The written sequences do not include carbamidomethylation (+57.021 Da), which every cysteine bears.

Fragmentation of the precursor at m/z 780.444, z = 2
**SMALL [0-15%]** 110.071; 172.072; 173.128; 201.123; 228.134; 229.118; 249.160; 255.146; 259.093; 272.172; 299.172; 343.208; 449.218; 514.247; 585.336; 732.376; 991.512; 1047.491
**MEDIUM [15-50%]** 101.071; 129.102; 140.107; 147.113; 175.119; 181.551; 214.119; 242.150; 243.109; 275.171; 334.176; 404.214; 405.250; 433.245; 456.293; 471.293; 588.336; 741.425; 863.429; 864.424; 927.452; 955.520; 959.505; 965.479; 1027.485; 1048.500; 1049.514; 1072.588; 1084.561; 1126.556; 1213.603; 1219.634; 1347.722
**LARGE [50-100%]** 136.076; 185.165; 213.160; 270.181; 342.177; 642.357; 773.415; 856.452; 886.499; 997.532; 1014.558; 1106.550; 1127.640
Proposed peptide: VLGYIQLGQK(prop)EGAK [high]
Modifications: propionylation on K10
Formula: C71H118N18O21
Explained intensity: 47%
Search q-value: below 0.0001
Protein match: Aldehyde dehydrogenase X, mitochondrial (ALDH1B1, P30837)
Species: Homo sapiens
Measured neutral mass: 1558.873 Da
Order not fixed by the main ion series: V1-L2, G8-Q9, G12-A13
Ions assigned: y1 at 147.113 | y3 at 275.171 | y4 at 404.214 | y5 at 588.336 | y7 at 773.415 | y8 at 886.499 | y9 at 1014.558 | y10 at 1127.640 | y12 at 1347.722 | b2 at 213.160 | b3 at 270.181 | b4 at 433.245 | y1-H2O at 129.102 | y2-NH3 at 201.123 | y9-NH3 at 997.532 | b9-NH3 at 955.520 | a2 at 185.165 | a4 at 405.250 | int. QLG at 299.172 | int. LGY at 334.176 | immonium Q at 101.071 | immonium Y at 136.076

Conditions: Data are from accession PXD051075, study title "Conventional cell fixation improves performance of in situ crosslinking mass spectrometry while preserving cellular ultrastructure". Organisms in this study: Escherichia coli and Homo sapiens. Sample conditions: strain: A549; material: cells; treatment: no fixation; dose: 1 mM labeling reagent; time: 30 min labeling; medium: Ham's F-12K with 10% FBS. Peptides were generated by digestion with trypsin. The peptide ions were fragmented by HCD; the mass spectrometer was Orbitrap Eclipse.